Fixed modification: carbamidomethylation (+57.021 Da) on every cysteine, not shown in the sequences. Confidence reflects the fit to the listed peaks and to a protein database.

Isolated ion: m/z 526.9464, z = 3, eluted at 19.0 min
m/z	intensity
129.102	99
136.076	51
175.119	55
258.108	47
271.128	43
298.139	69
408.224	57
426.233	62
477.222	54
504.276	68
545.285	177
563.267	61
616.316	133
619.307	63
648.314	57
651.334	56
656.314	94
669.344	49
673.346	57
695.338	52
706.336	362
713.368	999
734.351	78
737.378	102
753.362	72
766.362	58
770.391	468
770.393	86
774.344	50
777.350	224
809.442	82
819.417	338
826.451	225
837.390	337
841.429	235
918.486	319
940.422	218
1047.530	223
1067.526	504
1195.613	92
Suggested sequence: [Formyl]-EIIKPEAPQHNFK
Match probability: 0.80
Also possible: none close
Precursor neutral mass: 1577.817 Da
Fragment annotation: y1-H2O = 129.102; b2 = 271.128; int PEA = 298.139; y3 = 408.224; int KPEA = 426.233; y8-NH3++ = 477.222; y4 = 545.285; y5-NH3 = 656.314; y5 = 673.346; y6-NH3 = 753.362; y6 = 770.393; b7 = 809.442; y7 = 841.429; y9 = 1067.526; y10 = 1195.613

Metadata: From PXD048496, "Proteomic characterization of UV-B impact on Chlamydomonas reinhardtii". Source species: Chlamydomonas reinhardtii. The sample: material: cells, membrane-enriched pellet; treatment: UV-B; time: 16 h; medium: High Salt Medium. Protease for the digest: trypsin. The mass spectrometer was Q Exactive HF.